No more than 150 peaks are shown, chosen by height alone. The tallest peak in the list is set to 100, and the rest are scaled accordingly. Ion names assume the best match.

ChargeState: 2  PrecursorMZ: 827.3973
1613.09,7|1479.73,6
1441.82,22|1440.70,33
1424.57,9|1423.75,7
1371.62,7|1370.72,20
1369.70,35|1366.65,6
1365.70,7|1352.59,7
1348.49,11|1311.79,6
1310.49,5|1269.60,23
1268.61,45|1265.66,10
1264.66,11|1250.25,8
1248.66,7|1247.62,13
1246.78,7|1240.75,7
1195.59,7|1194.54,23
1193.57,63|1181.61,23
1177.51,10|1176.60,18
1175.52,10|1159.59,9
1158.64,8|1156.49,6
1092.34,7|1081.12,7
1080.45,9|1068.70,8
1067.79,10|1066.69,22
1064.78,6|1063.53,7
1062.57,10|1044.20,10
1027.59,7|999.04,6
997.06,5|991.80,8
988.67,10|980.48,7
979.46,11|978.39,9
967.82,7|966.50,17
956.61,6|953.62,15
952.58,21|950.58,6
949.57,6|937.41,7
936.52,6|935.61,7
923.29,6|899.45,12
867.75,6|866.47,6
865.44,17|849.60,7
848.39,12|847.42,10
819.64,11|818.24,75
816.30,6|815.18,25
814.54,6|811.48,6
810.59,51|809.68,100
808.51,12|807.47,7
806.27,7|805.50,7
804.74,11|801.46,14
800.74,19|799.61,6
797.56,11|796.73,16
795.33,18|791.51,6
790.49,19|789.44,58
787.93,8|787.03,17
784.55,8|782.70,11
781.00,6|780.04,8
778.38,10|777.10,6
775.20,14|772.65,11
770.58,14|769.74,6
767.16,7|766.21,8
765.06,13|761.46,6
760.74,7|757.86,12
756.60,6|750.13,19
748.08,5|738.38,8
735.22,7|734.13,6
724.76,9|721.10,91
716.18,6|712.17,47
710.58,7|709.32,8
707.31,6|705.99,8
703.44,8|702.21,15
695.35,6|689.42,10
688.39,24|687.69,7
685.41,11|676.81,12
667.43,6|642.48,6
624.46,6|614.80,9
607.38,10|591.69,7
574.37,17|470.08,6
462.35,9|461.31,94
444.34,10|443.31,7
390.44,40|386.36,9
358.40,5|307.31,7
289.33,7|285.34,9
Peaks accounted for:
289.33 y_2
390.44 y_3
461.31 y_4
574.37 y_5
688.39 y_6
789.44 y_7
952.58 y_8
1066.69 y_9
1181.61 y_10
1268.61 y_11
1369.70 y_12
1440.70 y_13
721.10 y_13 2+
770.58 y_14 2+
285.34 b_3
702.21 b_7
865.44 b_8
966.50 b_9
1080.45 b_10
1193.57 b_11
1264.66 b_12
1365.70 b_13
1479.73 b_14
443.31 y_4-H2O
935.61 y_8-NH3
1423.75 y_13-NH3
847.42 b_8-H2O
848.39 b_8-NH3
1062.57 b_10-H2O
1175.52 b_11-H2O
1176.60 b_11-NH3
1247.62 b_12-NH3
386.36 b_4 or y_7-H2O 2+
685.41 y_12 2+ or b_7-NH3
818.24 prec-H2O 2+
462.35 y_4 13C
689.42 y_6 13C
790.49 y_7 13C
866.47 b_8 13C
953.62 y_8 13C
1067.79 y_9 13C
1177.51 b_11-NH3 13C
1194.54 b_11 13C
1248.66 b_12-NH3 13C
1265.66 b_12 13C
1269.60 y_11 13C
1366.65 b_13 13C
1370.72 y_12 13C
1441.82 y_13 13C
Top candidate: NVATSDNYTNIATNR
Probability: 0.99
Modifications: none | Elemental formula: C67H108N22O27 | Precursor mass error: +2.8 ppm | Intensity explained: 51% | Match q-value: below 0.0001 | Precursor neutral mass: 1652.780 Da

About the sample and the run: The study's record names Bathymodiolus thermophilus and Bathymodiolus azoricus. Recorded for this sample: material: gill tissue. Protein digestion was performed with trypsin. Expect fragment mass errors of up to 0.5 m/z.